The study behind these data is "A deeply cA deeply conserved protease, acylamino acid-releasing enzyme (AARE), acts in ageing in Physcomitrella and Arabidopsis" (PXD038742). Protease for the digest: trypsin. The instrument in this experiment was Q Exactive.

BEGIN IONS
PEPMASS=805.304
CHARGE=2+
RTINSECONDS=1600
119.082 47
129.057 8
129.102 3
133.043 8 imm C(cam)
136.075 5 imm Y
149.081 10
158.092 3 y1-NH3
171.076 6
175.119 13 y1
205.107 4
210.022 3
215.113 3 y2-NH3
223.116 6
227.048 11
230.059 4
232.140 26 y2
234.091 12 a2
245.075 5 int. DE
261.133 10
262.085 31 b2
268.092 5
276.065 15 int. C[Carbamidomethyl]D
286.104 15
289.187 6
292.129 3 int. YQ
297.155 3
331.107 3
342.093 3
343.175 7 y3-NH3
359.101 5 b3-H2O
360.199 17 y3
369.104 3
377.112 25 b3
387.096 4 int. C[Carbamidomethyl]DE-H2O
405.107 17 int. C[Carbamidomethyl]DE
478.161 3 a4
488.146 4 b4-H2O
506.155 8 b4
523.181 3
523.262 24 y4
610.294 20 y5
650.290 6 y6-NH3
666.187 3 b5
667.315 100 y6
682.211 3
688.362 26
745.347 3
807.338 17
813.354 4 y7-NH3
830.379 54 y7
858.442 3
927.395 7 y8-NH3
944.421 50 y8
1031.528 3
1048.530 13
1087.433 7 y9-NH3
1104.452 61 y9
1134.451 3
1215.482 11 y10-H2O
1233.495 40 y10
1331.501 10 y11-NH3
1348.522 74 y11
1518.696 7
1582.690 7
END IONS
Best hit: TC[Carbamidomethyl]DEC[Carbamidomethyl]NYGSYQGR
Estimated confidence: 99%
Modifications: carbamidomethylation on C2 and carbamidomethylation on C5
Formula: C63H92N20O26S2
Explained intensity: 74%
Bonds covered: 11 of 12
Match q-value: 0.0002
Protein: PHD finger-like domain-containing protein 5A (LOC112283523, A9SQ72)
Neutral mass: 1608.593 Da